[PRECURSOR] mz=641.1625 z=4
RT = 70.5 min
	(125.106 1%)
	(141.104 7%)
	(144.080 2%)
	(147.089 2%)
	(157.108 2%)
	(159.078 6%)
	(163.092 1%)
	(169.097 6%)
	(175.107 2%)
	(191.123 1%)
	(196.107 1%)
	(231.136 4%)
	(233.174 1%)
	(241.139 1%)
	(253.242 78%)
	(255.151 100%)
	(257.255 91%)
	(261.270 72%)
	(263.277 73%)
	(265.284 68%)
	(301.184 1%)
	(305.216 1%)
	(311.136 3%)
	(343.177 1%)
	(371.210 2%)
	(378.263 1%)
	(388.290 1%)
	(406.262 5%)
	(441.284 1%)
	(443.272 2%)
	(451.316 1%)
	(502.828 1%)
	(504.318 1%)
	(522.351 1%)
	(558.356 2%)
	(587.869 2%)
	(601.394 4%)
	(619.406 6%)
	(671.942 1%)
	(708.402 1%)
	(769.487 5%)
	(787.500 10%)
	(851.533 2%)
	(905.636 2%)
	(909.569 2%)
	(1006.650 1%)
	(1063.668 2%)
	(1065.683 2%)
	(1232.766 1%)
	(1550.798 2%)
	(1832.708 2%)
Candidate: [TMTpro]-TPAK[TMTpro]PAPAK[TMTpro]PAPAK[TMTpro] (90%)
Modified residues: a TMTpro tag on the N-terminus, a TMTpro tag on K4, a TMTpro tag on K9 and a TMTpro tag on K14
Explained intensity: 5%
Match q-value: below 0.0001
Peak labels:
  378.263 a1
  406.262 b1
  451.316 y1
  522.351 y2
  587.869 b6 2+
  601.394 y3-H2O
  619.406 y3
  787.500 y5
  1006.650 b4

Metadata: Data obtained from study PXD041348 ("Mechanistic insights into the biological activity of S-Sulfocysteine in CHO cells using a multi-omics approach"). Sample source (organism): Cricetulus griseus. The sample: run type: fraction series; strain: CHO-K1 GS; material: cells; extract: tryptic peptides, high pH reversed-phase fraction; fraction: fraction 4. enzyme=trypsin. Spectrometer: timsTOF Pro.